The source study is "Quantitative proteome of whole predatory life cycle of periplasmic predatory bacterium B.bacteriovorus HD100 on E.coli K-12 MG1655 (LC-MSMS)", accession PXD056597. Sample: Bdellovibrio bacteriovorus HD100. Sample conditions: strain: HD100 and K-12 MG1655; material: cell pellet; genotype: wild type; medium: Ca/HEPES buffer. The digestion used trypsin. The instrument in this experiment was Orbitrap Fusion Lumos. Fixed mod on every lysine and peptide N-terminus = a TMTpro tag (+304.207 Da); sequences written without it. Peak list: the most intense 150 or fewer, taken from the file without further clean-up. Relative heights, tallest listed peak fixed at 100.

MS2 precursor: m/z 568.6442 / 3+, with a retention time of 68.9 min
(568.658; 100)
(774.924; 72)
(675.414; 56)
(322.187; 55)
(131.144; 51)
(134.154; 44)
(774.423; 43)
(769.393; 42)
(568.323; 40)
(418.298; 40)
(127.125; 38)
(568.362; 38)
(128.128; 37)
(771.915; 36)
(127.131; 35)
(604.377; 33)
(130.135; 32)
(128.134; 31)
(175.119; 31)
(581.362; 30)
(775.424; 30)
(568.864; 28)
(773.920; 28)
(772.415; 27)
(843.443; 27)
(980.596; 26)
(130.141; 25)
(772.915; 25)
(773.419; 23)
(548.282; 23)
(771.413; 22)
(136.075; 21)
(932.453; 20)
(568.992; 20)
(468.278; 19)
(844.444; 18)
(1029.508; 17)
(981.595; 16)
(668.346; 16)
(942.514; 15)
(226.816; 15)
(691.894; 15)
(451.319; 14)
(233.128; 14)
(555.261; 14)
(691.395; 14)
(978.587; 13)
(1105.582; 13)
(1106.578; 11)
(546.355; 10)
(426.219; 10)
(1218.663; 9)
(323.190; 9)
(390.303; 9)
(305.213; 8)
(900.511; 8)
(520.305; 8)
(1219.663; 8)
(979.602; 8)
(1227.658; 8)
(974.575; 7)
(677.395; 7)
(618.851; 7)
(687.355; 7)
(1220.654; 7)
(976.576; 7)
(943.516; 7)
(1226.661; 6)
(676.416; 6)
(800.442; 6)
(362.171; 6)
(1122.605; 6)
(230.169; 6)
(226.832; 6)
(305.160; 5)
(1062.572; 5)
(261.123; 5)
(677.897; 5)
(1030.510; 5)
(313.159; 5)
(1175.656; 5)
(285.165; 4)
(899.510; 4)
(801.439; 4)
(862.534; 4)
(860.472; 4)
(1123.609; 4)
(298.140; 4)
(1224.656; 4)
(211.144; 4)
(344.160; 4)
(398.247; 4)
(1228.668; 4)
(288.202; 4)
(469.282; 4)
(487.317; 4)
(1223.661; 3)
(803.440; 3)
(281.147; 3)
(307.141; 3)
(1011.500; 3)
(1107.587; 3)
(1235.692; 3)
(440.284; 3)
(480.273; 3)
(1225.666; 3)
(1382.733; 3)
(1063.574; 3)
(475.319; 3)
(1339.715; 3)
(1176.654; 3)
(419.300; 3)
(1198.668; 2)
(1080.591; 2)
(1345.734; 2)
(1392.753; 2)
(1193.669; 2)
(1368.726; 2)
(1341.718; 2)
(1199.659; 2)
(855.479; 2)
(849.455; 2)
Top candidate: LWAPYTIENHR
Chance of being right: 99%
Runners-up: n/a
Calculated monoisotopic mass: 1702.9116 Da; Error: -0.5 ppm; Intensity explained: 35%; Backbone bonds with an ion: 10 of 10; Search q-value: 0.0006; Residues the ladder does not order: none
Annotation:
tag reporter 127.125
tag reporter 127.131
tag reporter 128.128
tag reporter 128.134
tag reporter 130.135
tag reporter 130.141
tag reporter 131.144
tag reporter 134.154
Y immonium 136.075
y1 175.119
intact tag 305.213
PYT-H2O internal 344.160
PYT internal 362.171
a1 390.303
b1 418.298
b1 M+1 419.300
y3 426.219
y4 555.261
b2 604.377
y5 668.346
b3 675.414
b3 M+1 676.416
y6 769.393
y7 932.453
y8-H2O 1011.500
y8 1029.508
y8 M+1 1030.510
b9 1392.753
Probably co-isolated: YLYVGVRPEFR (3+), giving y2 322.187, y4 548.282, b2 581.362, y7 860.472, b5 900.511, y9 1122.605, y10 1235.692